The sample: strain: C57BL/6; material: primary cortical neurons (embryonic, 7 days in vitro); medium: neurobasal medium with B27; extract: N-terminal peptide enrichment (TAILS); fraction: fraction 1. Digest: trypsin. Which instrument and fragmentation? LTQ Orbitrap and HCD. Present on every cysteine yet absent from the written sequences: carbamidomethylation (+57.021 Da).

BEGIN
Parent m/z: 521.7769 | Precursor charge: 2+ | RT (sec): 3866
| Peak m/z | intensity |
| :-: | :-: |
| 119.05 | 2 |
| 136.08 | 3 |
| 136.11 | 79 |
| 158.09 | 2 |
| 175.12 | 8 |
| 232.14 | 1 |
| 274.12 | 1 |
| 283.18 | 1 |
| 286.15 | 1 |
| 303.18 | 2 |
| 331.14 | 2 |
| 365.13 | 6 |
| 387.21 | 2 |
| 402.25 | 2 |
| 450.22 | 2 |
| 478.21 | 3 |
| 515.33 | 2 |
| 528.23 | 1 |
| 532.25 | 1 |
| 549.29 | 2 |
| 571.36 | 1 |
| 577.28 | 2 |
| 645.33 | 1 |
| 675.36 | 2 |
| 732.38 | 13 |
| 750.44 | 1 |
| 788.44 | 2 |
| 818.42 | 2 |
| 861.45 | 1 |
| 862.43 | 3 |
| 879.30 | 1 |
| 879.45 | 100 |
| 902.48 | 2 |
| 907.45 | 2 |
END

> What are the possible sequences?
[+32.0564]-MFGCLVAGR
Estimated confidence: highly likely, 90%
Close rivals: none

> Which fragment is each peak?
y1	175.12
y2	232.14
y3	303.18
y4	402.25
y5	515.33
y6	675.36
y7	732.38
y8	879.45
b4	528.23
y1-NH3	158.09
y3-NH3	286.15
y8-NH3	862.43
a1	136.11
a2	283.18
internal CL	274.12
internal GCL	331.14
internal FGC	365.13
internal FGCL	478.21

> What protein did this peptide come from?
Protein Hikeshi (Hikeshi, Q9DD02), residues 1 to 9.

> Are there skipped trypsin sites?
It has none.

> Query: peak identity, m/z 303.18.
The ion y3 accounts for m/z 303.18: the last 3 residues (AGR), charge 1+.

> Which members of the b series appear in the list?
b4.